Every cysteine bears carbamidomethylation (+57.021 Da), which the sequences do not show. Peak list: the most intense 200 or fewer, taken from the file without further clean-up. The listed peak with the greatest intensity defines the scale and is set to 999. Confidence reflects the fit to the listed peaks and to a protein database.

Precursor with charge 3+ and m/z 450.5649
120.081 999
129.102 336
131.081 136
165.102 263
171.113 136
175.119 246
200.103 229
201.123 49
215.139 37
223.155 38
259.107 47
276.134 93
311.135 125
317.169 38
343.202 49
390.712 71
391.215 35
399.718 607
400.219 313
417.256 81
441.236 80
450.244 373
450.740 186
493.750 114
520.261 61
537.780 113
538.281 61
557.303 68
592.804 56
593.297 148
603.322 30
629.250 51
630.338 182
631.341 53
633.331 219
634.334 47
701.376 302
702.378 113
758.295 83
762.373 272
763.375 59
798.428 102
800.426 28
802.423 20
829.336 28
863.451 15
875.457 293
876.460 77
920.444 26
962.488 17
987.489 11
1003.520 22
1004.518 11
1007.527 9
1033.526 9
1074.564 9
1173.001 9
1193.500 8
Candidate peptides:
#1 FQAQLESEKNR | 99%
Modified residues: none | Monoisotopic mass: 1348.6735 Da | Cleavages seen: 7 of 10 | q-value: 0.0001 | Taxon: Homo sapiens | Measured neutral mass: 1348.673 Da
Fragment ions: 120.081: imm F; 175.119: y1; 200.103: internal-QA; 259.107: b2-17; 276.134: b2; 317.169: y5^2; 417.256: y3; 493.750: y8-17^2; 537.780: y9^2; 538.281: y9^2 13C; 592.804: y10-18^2; 593.297: y10-17^2; 633.331: y5; 634.334: y5 13C; 762.373: y6; 763.375: y6 13C; 875.457: y7; 876.460: y7 13C; 1003.520: y8; 1004.518: y8 13C

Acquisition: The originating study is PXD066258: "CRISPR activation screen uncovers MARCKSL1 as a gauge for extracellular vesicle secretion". Derived from Homo sapiens. TurboID streptavidin pull-down gel bands; reduction, alkylation, in-gel trypsin digestion. Protease: trypsin. The spectra were recorded with HCD fragmentation.